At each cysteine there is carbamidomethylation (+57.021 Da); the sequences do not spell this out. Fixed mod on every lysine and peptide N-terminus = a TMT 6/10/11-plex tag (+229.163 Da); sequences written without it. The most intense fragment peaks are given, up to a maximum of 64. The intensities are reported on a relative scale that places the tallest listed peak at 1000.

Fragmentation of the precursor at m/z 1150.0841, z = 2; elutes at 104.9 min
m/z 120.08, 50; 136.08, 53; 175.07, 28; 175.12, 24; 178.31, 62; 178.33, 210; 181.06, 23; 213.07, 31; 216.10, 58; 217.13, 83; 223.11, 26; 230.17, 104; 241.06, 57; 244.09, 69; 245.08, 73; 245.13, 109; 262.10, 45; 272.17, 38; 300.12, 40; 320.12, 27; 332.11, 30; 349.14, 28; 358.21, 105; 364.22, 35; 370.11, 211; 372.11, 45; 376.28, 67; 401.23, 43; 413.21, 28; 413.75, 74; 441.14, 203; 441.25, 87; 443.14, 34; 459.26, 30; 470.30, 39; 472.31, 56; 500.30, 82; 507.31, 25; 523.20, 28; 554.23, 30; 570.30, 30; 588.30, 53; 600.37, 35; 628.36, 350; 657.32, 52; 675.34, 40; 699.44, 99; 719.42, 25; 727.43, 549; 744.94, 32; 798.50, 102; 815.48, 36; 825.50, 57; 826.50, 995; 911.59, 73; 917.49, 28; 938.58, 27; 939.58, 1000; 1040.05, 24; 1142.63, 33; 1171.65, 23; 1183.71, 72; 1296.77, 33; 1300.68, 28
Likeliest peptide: GNVQVVIPFLTESYSSSQD (almost certain, 99%)
PTMs: only the fixed ones
Chemical formula: C99[13C]4H160N23[15N]O35
Precursor mass error: -2.0 ppm
Share of listed intensity explained: 72%
Protein match: Ubiquitin-like modifier-activating enzyme 1 (UBA1, P22314)
Species: Homo sapiens
Neutral mass: 2298.154 Da
Termini: one end was not made by the enzyme
Fragment matches:
120.08 Imm-F
136.08 Imm-Y
175.07 int. SS
216.10 int. SQ
217.13 int. PF-CO
230.17 whole tag
244.09 y2-H2O+
245.08 y2-NH3+
245.13 int. PF
262.10 y2+
332.11 y3-NH3+
349.14 y3+
358.21 int. IPF
401.23 b2+
441.25 int. NVQV
472.31 a3+
500.30 b3+
523.20 y5+
588.30 int. PFLTE
600.37 a4+
628.36 b4+
675.34 int. PFLTES
699.44 a5+
727.43 b5+
798.50 a6+
826.50 b6+
911.59 a7+
939.58 b7+
1183.71 b9+

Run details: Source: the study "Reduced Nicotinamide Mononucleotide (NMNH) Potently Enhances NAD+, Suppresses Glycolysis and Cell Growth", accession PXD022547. The material is from Homo sapiens. The sample: material: cultured cells. The proteins were cleaved with trypsin. For these measurements the instrument was Orbitrap Fusion Lumos and fragmentation was done by HCD.